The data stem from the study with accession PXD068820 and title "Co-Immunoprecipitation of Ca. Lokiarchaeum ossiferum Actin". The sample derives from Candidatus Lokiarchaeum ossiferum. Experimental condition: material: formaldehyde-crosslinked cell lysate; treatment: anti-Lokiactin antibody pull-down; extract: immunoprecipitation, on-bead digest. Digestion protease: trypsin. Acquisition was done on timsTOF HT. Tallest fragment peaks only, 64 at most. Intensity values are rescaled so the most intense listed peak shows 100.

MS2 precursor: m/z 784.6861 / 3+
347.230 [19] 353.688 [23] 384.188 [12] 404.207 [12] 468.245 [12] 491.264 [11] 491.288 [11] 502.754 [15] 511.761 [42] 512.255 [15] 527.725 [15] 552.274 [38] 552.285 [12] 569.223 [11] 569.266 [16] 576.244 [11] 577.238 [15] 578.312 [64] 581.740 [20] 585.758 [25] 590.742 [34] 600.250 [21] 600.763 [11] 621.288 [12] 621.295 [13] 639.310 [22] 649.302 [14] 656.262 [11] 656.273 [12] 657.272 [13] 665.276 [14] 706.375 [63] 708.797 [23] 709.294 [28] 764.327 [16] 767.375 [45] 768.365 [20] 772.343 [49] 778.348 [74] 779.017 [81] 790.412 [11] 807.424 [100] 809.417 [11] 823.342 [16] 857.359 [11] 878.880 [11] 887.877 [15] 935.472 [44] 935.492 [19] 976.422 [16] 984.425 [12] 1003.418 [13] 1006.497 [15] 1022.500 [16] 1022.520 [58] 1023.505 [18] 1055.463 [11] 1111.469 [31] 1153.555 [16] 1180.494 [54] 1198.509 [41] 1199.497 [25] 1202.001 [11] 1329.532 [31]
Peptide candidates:
#1 APNTPASGAN(deam)GDGSMSQTQSGSTVK as its M+1 isotope (0.90)
PTMs: deamidation on N10 | Chemical formula: C92H151N29O41S | Calculated monoisotopic mass: 2350.0343 Da | Backbone bonds with an ion: 14 of 24 | Protein match: Protease 1 (P15636) | Residues: 287-311 | Organism: Achromobacter lyticus | Measured neutral mass: 2351.036 Da (M+1 peak) | Order not shown by the fragments: A1-T4, P5-A6, G8-A9, N10-D12, G21-S22, T23-K25
What each peak is: y3 347.230, y5 491.288, y6 578.312, y7 706.375, y7(2+) 353.688, y8 807.424, y8(2+) 404.207, y9 935.472, y9(2+) 468.245, y10 1022.520, y10(2+) 511.761, y11 1153.555, y13(2+) 649.302, y21(2+) 984.425, b4 384.188, b6 552.274, b7 639.310, b9 767.375, b13 1111.469, b14 1198.509, b15 1329.532, y10-H2O(2+) 502.754, b7-H2O 621.295, b14-H2O 1180.494, precursor-H2O(3+) 778.348